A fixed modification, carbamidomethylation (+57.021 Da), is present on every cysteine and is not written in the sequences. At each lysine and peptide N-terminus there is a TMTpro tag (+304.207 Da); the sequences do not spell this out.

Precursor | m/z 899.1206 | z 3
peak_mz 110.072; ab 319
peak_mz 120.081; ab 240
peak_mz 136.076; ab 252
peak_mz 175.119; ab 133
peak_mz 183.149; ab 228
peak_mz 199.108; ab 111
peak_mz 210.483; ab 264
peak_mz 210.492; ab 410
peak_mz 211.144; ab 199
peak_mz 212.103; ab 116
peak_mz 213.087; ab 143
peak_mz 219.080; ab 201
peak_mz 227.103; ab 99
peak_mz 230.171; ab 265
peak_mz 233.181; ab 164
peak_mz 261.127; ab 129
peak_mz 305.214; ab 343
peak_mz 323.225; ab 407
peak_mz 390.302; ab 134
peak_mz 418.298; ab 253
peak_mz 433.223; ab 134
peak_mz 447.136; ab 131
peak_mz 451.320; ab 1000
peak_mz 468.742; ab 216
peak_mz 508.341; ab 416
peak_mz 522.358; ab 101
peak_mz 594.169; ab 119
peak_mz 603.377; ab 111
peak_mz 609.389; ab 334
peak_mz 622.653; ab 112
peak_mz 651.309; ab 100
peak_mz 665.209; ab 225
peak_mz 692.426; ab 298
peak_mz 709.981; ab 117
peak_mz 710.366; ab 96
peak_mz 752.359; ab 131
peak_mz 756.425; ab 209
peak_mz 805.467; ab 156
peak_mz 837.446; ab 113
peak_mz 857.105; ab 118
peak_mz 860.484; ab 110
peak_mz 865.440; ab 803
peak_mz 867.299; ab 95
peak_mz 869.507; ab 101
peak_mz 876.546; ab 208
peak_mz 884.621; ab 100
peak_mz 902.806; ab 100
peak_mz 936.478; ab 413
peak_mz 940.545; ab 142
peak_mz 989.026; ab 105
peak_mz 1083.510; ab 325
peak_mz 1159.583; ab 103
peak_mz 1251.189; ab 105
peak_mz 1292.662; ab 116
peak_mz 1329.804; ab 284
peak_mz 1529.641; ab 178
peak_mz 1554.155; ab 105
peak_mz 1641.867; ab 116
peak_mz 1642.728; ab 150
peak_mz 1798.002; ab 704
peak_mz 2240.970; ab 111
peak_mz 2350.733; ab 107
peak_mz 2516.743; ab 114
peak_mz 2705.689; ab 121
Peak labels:
- 451.320: y1
- 508.341: y2
- 609.389: y3
- 756.425: y4
- 869.507: y5
- 940.545: y6
- 651.309: b3
- 752.359: b4
- 865.440: b5
- 936.478: b6
- 1083.510: b7
- 1529.641: b11
- 1642.728: b12
- 692.426: y4-CH4SO
- 876.546: y6-CH4SO
- 837.446: a5
- 447.136: int(TDDD)
- 305.214: cleaved tag
Likeliest peptide: ADCTIAM[Oxidation]TDDDLLALM[Oxidation]TGK (very high, 99%)
PTMs: oxidation on M7 and oxidation on M16
Theoretical neutral mass: 2694.3411 Da
Organism: Python bivittatus
Observed mass: 2694.340 Da
Stretches of unproven order: A1-C3, T8-D11

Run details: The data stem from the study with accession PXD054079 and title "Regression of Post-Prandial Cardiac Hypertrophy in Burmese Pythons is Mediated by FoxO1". organism=Python bivittatus. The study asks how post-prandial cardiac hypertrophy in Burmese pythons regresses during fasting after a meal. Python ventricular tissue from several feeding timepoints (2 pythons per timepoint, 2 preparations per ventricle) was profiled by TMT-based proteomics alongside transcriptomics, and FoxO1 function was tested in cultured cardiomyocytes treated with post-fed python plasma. Experimental condition: material: heart ventricle tissue; mixed: pooled feeding timepoints (TMT multiplex). The digest was prepared with trypsin. The instrument was Q Exactive HF-X. Fragment m/z values are singly charged equivalents where a charge could be assigned, and as recorded otherwise.